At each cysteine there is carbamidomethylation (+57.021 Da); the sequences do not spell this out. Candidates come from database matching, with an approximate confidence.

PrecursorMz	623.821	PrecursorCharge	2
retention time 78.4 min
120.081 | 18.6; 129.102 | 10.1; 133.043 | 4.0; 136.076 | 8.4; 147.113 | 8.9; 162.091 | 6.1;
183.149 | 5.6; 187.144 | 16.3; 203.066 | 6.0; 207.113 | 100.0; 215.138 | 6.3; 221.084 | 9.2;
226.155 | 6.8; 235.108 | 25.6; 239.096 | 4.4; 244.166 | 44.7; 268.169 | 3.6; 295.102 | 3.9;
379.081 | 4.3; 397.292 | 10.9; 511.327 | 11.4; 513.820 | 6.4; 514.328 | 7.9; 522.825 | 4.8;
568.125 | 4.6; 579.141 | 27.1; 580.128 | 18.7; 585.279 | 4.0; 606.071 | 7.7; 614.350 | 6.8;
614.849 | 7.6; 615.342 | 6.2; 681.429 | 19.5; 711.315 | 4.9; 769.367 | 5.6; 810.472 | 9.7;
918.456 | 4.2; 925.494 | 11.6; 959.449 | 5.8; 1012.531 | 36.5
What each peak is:
147.113  y1 +K
244.166  y2 +P
511.327  y5 +GPI
681.429  y7 +GL
810.472  y8 +E
925.494  y9 +D
1012.531  y10 +S
235.108  b2 +SF
129.102  y1-H2O
226.155  y2-H2O
207.113  a2
203.066  int. SD
120.081  immonium F
Rank 1: SFSDEGLGPIPK
Match confidence: 70%
Alternative assignments: SFSDEGIGPIPK, 30%
Observed mass: 1245.627 Da

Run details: The sample: organism: Nicotiana benthamiana. Proteolysis: trypsin. Instrument used: Orbitrap Exploris 480. Fragmentation used: HCD.